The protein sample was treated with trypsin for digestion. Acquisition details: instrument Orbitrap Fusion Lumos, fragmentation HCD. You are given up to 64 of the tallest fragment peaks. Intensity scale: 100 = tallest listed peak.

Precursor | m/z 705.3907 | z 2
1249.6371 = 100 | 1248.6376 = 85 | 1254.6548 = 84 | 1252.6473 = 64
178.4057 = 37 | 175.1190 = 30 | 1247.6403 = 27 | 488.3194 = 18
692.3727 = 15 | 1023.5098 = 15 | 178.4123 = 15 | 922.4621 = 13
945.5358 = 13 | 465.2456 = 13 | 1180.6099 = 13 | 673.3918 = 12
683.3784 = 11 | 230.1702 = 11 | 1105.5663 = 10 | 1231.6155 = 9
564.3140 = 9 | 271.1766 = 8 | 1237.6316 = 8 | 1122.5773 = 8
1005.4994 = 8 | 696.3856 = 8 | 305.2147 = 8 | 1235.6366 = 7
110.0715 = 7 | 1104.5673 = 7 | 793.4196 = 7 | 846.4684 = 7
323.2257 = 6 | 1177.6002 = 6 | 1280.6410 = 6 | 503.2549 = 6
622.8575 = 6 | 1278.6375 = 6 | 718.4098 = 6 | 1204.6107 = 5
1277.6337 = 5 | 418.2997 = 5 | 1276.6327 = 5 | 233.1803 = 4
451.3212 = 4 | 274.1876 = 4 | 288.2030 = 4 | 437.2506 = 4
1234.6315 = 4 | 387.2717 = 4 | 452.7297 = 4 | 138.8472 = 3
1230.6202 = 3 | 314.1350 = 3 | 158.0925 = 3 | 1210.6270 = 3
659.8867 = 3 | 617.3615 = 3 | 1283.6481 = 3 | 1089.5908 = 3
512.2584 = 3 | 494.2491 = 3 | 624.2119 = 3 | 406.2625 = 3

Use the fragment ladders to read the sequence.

The precursor m/z of 705.3907 at charge 2+ translates to a neutral mass of 1408.767 Da.

With water plus a proton (19.018) as the starting point, the y ladder from the C-terminus reads:
y1 175.1190: +156.1012 = R
y2 288.2030: +113.0840 = L/I
y3 387.2717: +99.0687 = V
y4 488.3194: +101.0477 = T
y5 617.3615: +129.0421 = E
y6 718.4098: +101.0483 = T
y7 846.4684: +128.0586 = Q
y8 945.5358: +99.0674 = V
What remains between the final y ion and the whole peptide (MH+)? 464.24 = C(+57.02) with the terminal +304.21

We read the b series from the N-terminus, starting from a proton (1.007):
b1 465.2456: +464.2383 = C(+57.02) with the terminal +304.21
b2 564.3140: +99.0684 = V
b3 692.3727: +128.0587 = Q
b4 793.4196: +101.0469 = T
b5 922.4621: +129.0425 = E
b6 1023.5098: +101.0477 = T
b7 1122.5773: +99.0675 = V
Final b -> MH+ less water: 269.19 = a gap that could be L/I + R

The match is (+304.21)-C(+57.02)VQTETVLR (calculated mass 1408.767 Da). The masses do not tell L from I, so that choice is not read from the ladders.

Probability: 99%
Marked peaks:
175.1190  y1+
288.2030  y2+
387.2717  y3+
488.3194  y4+
617.3615  y5+
718.4098  y6+
846.4684  y7+
945.5358  y8+
465.2456  b1+
564.3140  b2+
692.3727  b3+
793.4196  b4+
922.4621  b5+
1023.5098  b6+
1122.5773  b7+
158.0925  y1-NH3+
271.1766  y2-NH3+
1005.4994  b6-H2O+
1104.5673  b7-H2O+
437.2506  a1+
696.3856  parent-H2O++
305.2147  cleaved tag